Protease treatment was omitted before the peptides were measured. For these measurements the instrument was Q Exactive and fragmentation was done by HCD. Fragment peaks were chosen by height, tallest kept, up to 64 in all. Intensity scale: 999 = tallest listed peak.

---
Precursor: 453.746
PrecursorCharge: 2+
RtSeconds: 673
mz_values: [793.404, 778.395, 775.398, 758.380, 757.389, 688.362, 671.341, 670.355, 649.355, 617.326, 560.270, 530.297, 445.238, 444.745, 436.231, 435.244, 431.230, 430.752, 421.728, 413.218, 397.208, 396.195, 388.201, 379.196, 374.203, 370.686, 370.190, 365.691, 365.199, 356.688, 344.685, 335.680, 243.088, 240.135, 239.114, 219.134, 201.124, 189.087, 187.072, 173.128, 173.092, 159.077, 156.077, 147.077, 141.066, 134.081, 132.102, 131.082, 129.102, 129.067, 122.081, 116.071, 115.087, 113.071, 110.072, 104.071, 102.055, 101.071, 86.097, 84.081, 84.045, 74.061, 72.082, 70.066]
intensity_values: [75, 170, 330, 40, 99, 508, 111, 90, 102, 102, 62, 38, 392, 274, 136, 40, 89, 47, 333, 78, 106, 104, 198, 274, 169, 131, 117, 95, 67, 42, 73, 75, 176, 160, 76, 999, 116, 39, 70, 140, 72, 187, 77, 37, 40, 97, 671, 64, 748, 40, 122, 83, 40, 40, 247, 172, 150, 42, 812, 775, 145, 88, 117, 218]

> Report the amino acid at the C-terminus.
The residue is leucine or isoleucine (L/I).

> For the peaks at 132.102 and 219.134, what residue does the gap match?
A residue mass of 87.032, that of serine (S), matches the observed gap of 87.032.

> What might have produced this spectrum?
KEKGSSASL
Certainty: 0.90

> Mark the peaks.
imm. E-H2O: 84.05
imm. K-NH3: 84.08
imm. L/I: 86.10
imm. E: 102.06
SA-CO internal: 131.08
y1: 132.10
SA-H2O internal: 141.07
SA internal: 159.08
y2-H2O: 201.12
y2: 219.13
b2-H2O: 240.14
b7-H2O++: 335.68
b7++: 344.69
b8-H2O++: 379.20
b8++: 388.20
p-H2O++: 444.75
p-NH3++: 445.24
b5: 530.30
b6: 617.33
y7: 649.36
b7-H2O: 670.36
b7-NH3: 671.34
b7: 688.36
b8-H2O: 757.39
b8: 775.40
y8: 778.40